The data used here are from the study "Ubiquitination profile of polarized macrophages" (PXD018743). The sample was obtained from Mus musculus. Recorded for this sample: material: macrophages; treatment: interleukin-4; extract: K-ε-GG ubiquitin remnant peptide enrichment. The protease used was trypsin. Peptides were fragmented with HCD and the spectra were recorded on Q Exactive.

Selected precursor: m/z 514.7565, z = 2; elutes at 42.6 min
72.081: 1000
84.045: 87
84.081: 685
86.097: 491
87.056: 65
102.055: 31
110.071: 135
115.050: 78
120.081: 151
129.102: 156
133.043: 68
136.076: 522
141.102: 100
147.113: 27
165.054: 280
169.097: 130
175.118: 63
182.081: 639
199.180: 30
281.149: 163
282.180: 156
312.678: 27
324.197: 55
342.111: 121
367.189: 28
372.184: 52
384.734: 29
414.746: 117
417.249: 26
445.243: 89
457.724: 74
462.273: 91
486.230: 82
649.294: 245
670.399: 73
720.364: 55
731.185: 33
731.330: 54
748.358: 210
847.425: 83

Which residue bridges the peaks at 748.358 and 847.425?
A difference of 99.067 is observed; it matches valine (V), residue mass 99.068.

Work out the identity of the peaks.
72.081 imm. V
84.045 imm. E-H2O
87.056 imm. N
102.055 imm. E
136.076 imm. Y
182.081 y1
281.149 y2
372.184 b2
486.230 b3
649.294 b4
720.364 a5
731.330 b5-NH3
748.358 b5
847.425 b6

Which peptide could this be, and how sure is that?
K[GG]ENYVVY
ID confidence: 99%
Other possibilities: none close

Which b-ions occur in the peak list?
b2, b3, b4, b5 and b6.

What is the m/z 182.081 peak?
The identity of the m/z 182.081 peak is y1: the last residue (Y), charge 1+.

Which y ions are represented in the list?
y1 and y2.